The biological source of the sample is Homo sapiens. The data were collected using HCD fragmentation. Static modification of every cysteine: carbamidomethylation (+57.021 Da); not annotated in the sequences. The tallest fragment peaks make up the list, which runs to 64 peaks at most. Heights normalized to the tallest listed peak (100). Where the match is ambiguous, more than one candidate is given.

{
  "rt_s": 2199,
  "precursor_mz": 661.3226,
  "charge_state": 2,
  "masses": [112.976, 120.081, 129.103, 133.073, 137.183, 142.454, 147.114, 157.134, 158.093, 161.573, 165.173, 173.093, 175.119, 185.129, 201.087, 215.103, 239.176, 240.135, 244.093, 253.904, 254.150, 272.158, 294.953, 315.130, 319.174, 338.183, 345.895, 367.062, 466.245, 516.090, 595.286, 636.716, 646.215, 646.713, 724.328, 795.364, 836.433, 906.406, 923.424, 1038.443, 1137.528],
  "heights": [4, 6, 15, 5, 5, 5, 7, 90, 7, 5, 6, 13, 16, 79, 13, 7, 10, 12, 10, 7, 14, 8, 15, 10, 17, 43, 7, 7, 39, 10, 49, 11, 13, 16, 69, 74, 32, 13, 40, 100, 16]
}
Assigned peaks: 1038.44 y9 | 157.13 a2 | 185.13 b2 | 795.36 y7 | 724.33 y6 | 595.29 y5 | 923.42 y8 | 466.25 y4 | 319.17 y3 | 175.12 y1 | 1137.53 y10 | 173.09 internal AE-CO | 201.09 internal AE | 906.41 y8-NH3 | 315.13 internal DQA | 244.09 internal DQ | 215.10 internal VD | 158.09 y1-NH3 | 120.08 imm F
ID: ALVDQAEEFSGR
Confidence: secure
Modifications: none; Molecular formula: C56H88N16O21; Error: -0.3 ppm; Observed mass: 1320.631 Da